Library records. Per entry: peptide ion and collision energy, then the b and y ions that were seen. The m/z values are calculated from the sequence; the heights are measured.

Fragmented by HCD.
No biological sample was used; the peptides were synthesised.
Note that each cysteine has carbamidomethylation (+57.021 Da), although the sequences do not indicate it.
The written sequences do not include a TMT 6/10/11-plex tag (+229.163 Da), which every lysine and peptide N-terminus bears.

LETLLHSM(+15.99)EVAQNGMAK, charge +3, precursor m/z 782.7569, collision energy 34
343.254  23.1 b1
376.276  61.5 y1
447.313  61.5 y2
468.789  46.1 b6++
512.305  30.8 b7++
573.345  23.1 b3
578.353  23.1 y3
585.823  23.1 b8++
635.375  61.5 y4
650.344  53.9 b9++
686.429  53.9 b4
699.879  23.1 b10++
735.397  30.8 b11++
749.418  69.2 y5
799.513  100.0 b5
877.476  46.1 y6
936.572  23.1 b6
948.513  69.2 y7
1047.582  15.4 y8

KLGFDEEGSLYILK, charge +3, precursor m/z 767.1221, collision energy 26
294.218  4.0 b1++
301.726  1.0 y3++
350.760  3.0 b2++
376.276  50.0 y1
379.270  3.0 b3++
383.257  2.0 y4++
452.805  6.0 b4++
489.360  76.0 y2
510.318  79.0 b5++
574.839  16.0 b6++
587.428  2.0 b1
602.444  58.0 y3
639.361  40.0 b7++
667.871  18.0 b8++
711.387  59.0 b9++
765.507  59.0 y4
767.930  100.0 b10++
849.461  85.0 b11++
878.591  11.0 y5
906.003  53.0 b12++
962.545  22.0 b13++
965.623  5.0 y6
1019.629  1.0 b5
1022.645  10.0 y7
1148.672  1.0 b6
1151.687  3.0 y8
1277.714  1.0 b7
1280.730  11.0 y9
1334.736  1.0 b8
1395.757  1.0 y10
1421.768  2.0 b9
1534.852  1.0 b10

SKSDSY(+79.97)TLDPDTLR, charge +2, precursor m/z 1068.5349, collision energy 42
175.119  28.0 y1
288.203  5.0 y2
317.202  4.0 b1
389.251  46.0 y3
504.278  2.0 y4
601.330  100.0 y5
674.460  4.0 b2
716.357  3.0 y6
761.492  1.0 b3
768.373  4.0 b9++
876.519  14.0 b4
1260.551  2.0 y10
1535.740  5.0 b9

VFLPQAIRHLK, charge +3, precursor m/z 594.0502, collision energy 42
313.713  13.0 y3++
329.239  60.0 b1
376.276  86.0 y1
391.764  3.0 y4++
448.306  11.0 y5++
476.307  74.0 b2
483.824  3.0 y6++
489.360  46.0 y2
577.866  14.0 b8++
589.391  100.0 b3
596.380  45.0 y8++
626.419  40.0 y3
646.395  5.0 b9++
652.922  13.0 y9++
702.938  3.0 b10++
726.456  28.0 y10++
782.520  3.0 y4
814.502  17.0 b5
885.540  13.0 b6
966.641  2.0 y6
998.624  4.0 b7
1191.752  29.0 y8
1304.836  2.0 y9
1451.905  5.0 y10

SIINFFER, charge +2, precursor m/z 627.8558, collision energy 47
175.119  100.0 y1
304.162  10.0 y2
317.202  81.0 b1
430.286  98.0 b2
451.230  9.0 y3
543.370  55.0 b3
598.298  9.0 y4
657.413  88.0 b4
712.341  8.0 y5
804.482  13.0 b5
825.425  8.0 y6
938.509  3.0 y7

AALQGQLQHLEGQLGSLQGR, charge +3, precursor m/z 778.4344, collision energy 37
175.119  41.0 y1
232.140  8.0 y2
301.207  18.0 b1
360.199  9.0 y3
372.244  24.0 b2
485.328  36.0 b3
588.838  44.0 b9++
613.387  46.0 b4
617.337  29.0 y6
645.380  22.0 b10++
647.847  24.0 y12++
670.409  25.0 b5
709.901  16.0 b11++
730.421  33.0 y7
738.412  17.0 b12++
798.467  87.0 b6
802.441  19.0 b13++
858.479  14.0 y8
911.551  42.0 b7
915.501  76.0 y9
1039.610  75.0 b8
1044.543  100.0 y10
1051.581  9.0 b18++
1157.627  67.0 y11
1294.686  35.0 y12
1422.745  8.0 y13

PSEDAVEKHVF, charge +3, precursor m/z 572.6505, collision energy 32
166.086  3.0 y1
265.155  4.0 y2
380.239  2.0 y4++
402.214  5.0 y3
444.761  2.0 y5++
494.295  1.0 y6++
529.813  4.0 y7++
543.298  3.0 b3
657.869  100.0 b8++
726.398  29.0 b9++
729.362  29.0 b5
759.471  4.0 y4
828.430  9.0 b6
888.514  5.0 y5
957.473  6.0 b7
987.582  2.0 y6

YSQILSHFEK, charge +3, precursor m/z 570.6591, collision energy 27
376.276  66.7 y1
395.226  66.7 y4++
438.742  33.3 y5++
505.318  66.7 y2
529.795  66.7 b7++
603.329  33.3 b8++
652.387  100.0 y3
921.524  33.3 b6

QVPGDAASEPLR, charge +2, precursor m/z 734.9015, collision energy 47
175.119  44.0 y1
288.203  2.0 y2
358.229  100.0 b1
385.256  33.0 y3
457.297  22.0 b2
514.298  1.0 y4
672.367  1.0 y6
743.405  11.0 y7
797.435  2.0 b6
1012.506  3.0 y10